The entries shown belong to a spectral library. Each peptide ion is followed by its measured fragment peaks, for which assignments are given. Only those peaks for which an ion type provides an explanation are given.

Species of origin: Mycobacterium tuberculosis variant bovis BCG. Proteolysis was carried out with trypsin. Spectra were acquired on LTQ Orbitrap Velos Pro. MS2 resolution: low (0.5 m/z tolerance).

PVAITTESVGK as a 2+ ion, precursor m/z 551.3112
(169.09, 14)(a2) (197.08, 18)(b2) (268.14, 22)(b3) (353.25, 13)(a4)
(381.21, 14)(b4) (390.22, 4)(y4) (464.28, 3)(b5-H2O) (482.31, 7)(b5)
(519.28, 6)(y5) (620.30, 17)(y6) (621.32, 5)(y6 isotope) (721.36, 61)(y7)
(722.38, 17)(y7 isotope) (834.45, 28)(y8) (835.51, 10)(y8 isotope) (905.49, 100)(y9)
(906.44, 38)(y9 isotope) (1004.57, 7)(y10)
Chance of being right: 98%

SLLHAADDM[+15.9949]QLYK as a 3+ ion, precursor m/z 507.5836
(173.07, 9)(a2) (201.06, 7)(b2) (310.17, 12)(y2) (407.26, 5)(y6++)
(423.32, 5)(y3) (464.65, 4)(y7++) (486.19, 20)(b9++) (549.88, 9)(b10++)
(551.35, 8)(y4) (604.46, 3)(y10++) (606.43, 14)(b11++) (652.04, 19)(y11-H2O++)
(661.02, 100)(y11++) (688.00, 13)(b12++) (698.41, 3)(y5) (708.40, 6)(b7)
(717.48, 3)(y12++)
Chance of being right: 99%